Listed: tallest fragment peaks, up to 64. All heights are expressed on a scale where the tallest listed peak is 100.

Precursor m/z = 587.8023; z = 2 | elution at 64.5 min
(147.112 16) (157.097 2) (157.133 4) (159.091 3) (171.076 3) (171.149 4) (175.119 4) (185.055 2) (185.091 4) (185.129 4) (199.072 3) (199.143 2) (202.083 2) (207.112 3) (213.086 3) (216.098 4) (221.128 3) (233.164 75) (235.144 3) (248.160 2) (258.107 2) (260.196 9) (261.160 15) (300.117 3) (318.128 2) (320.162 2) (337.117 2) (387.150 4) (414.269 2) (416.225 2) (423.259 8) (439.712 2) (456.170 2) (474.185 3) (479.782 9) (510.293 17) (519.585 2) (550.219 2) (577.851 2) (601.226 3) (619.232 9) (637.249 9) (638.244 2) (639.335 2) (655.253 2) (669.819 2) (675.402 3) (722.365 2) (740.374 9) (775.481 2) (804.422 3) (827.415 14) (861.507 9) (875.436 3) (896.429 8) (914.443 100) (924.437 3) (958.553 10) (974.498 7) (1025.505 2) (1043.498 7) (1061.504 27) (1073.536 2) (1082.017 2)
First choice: IFSSTESYLK
Posterior probability: 99%
Modified residues: none
Elemental formula: C54H83N11O18
Calculated mass: 1173.5918 Da
Precursor mass error: -1.5 ppm
Matched intensity: 65%
Backbone bonds with an ion: 9 of 9
From protein: Nuclear cap-binding protein subunit 1 (Ncbp1, Q56A27)
Protein positions: 195-204
Measured neutral mass: 1173.590 Da
Peak assignments: 147.112: y1; 233.164: a2; 260.196: y2; 261.160: b2; 300.117: internal-STE-H2O; 318.128: internal-STE; 423.259: y3; 510.293: y4; 639.335: y5; 722.365: y6-H2O; 740.374: y6; 827.415: y7; 896.429: y8-H2O; 914.443: y8; 1043.498: y9-H2O; 1061.504: y9

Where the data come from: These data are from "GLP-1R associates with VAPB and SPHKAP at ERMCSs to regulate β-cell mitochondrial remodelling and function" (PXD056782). Sample: Rattus norvegicus. Experimental condition: material: beta cell line (insulinoma cells); extract: anti-FLAG co-immunoprecipitate, on-bead tryptic digest. The proteins had been digested by trypsin. Acquisition details: instrument Q Exactive, fragmentation HCD.